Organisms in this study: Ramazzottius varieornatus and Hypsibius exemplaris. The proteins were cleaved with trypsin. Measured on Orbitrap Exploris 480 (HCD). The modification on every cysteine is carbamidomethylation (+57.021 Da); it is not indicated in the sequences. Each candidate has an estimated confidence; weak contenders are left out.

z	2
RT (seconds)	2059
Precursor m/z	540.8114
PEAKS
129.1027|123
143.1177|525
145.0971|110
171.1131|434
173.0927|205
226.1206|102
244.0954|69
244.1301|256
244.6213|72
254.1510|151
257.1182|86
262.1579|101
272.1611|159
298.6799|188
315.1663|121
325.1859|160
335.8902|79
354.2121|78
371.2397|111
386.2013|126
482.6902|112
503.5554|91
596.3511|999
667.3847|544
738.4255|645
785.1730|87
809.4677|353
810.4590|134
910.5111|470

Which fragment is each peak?
m/z 371.2397: y3
m/z 596.3511: y5
m/z 298.6799: y5++
m/z 667.3847: y6
m/z 738.4255: y7
m/z 809.4677: y8
m/z 910.5111: y9
m/z 171.1131: b2
m/z 272.1611: b3
m/z 354.2121: y3-NH3
m/z 254.1510: b3-H2O
m/z 325.1859: b4-H2O
m/z 143.1177: a2
m/z 145.0971: TA-CO internal
m/z 173.0927: TA internal
m/z 226.1206: PQ internal
m/z 244.1301: TAA internal
m/z 315.1663: TAAA internal

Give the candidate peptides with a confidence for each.
AVTAAAPQPVR (99%)

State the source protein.
Aldehyde dehydrogenase domain-containing protein (RvY_18382-1, A0A1D1W8T6, Ramazzottius varieornatus), residues 26 to 36.

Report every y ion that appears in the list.
y3, y5, y6, y7, y8 and y9.

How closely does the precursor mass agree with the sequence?
From the calculated m/z, 540.8116, an error of -0.5 ppm follows.

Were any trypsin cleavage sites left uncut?
No missed sites.